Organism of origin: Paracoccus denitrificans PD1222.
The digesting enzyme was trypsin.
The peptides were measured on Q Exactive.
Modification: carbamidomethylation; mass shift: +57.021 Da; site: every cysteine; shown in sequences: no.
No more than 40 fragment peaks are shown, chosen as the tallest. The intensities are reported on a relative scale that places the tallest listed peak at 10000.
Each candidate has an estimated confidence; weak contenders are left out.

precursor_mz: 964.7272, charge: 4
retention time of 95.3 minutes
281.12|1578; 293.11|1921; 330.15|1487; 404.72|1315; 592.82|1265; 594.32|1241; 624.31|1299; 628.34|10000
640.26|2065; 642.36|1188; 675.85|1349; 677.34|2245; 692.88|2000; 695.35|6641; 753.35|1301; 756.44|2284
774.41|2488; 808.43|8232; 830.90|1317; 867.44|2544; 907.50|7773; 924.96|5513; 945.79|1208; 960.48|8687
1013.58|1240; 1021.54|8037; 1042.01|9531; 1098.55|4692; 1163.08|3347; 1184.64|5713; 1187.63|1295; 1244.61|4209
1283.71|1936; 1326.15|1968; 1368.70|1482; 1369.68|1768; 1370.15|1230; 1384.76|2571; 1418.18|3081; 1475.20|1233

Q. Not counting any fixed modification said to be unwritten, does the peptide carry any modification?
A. Modifications to report: none.

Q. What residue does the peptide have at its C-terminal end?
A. R (arginine).

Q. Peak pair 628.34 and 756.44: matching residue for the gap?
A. Gap of 128.10 observed, consistent with residue mass 128.09 for lysine (K).

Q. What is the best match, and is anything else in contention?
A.
1. LHASAGSALVNPSYYELYADDAYTVGNSGLKPEINR (near certain, 99%)

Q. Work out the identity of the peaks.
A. 628.34 y5; 1042.01 y19^2; 960.48 y18^2; 808.43 b9; 1021.54 b11; 907.50 b10; 695.35 b8; 1184.64 y11; 924.96 y17^2; 1098.55 y20^2; 1244.61 y22^2; 1163.08 y21^2; 1418.18 y25^2; 1384.76 y13; 867.44 y16^2; 774.41 y14^2; 756.44 y6; 677.34 b8-H2O; 640.26 int PSYYE; 692.88 y13^2; 1326.15 y23^2; 1283.71 y12; 293.11 int YE; 1368.70 b14; 675.85 b14-H2O^2; 830.90 b16^2; 404.72 b9^2; 753.35 int PSYYEL; 624.31 b7; 1187.63 b13-H2O; 592.82 y11^2; 594.32 b13-H2O^2; 1013.58 y9; 1475.20 y26^2; 945.79 y25^3; 642.36 y12^2